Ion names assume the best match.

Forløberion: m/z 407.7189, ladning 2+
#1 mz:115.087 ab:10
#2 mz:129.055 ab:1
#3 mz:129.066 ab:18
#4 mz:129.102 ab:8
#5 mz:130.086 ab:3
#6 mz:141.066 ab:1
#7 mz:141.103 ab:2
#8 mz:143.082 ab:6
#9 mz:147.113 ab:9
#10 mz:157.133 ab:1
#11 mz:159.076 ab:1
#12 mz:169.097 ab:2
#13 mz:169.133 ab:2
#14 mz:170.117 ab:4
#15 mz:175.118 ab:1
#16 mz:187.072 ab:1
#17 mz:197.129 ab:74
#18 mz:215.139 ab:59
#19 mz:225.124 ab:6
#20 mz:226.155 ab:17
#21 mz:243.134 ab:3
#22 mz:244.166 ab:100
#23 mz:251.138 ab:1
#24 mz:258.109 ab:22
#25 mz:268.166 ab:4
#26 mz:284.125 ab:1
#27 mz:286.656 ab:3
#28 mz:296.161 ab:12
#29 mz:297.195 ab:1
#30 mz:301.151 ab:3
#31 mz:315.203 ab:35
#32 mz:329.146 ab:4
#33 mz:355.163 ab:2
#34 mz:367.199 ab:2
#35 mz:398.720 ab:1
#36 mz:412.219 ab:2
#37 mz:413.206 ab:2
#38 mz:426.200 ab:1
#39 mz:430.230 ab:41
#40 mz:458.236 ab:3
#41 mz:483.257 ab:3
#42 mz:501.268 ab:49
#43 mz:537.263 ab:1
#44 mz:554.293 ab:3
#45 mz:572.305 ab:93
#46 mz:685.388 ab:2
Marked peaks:
- y1 +K, 147.11
- y2 +P, 244.17
- y3 +A, 315.20
- y4 +D, 430.23
- y5 +A, 501.27
- y5 2+, 251.14
- y6 +A, 572.31
- y6 2+, 286.66
- y7 +I, 685.39
- b2 +EI, 243.13
- y1-H2O, 129.10
- y1-NH3, 130.09
- y2-H2O, 226.16
- y3-H2O, 297.20
- y4-H2O, 412.22
- y4-NH3, 413.21
- y5-H2O, 483.26
- y6-H2O, 554.29
- b2-H2O, 225.12
- b3-H2O, 296.16
- b4-H2O, 367.20
- a2, 215.14
- internal-AA-CO, 115.09
- internal-AP-CO, 141.10
- internal-AA, 143.08
- internal-AD-CO, 159.08
- internal-AP, 169.10
- internal-AD, 187.07
- internal-AAD, 258.11
- internal-DAP, 284.13
- internal-AADA, 329.15
- internal-ADAP, 355.16
Top hit: EIAADAPK - 99%
Mods: none | Chemical formula: C35H59N9O13 | Theoretical neutral mass: 813.4232 Da

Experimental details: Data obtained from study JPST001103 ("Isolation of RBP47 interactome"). Origin (species): Arabidopsis thaliana. Sample conditions: material: leaf; extract: anti-GFP immunoprecipitate, on-bead tryptic digest. Digestion of the proteins employed trypsin. Instrument of acquisition: LTQ Orbitrap.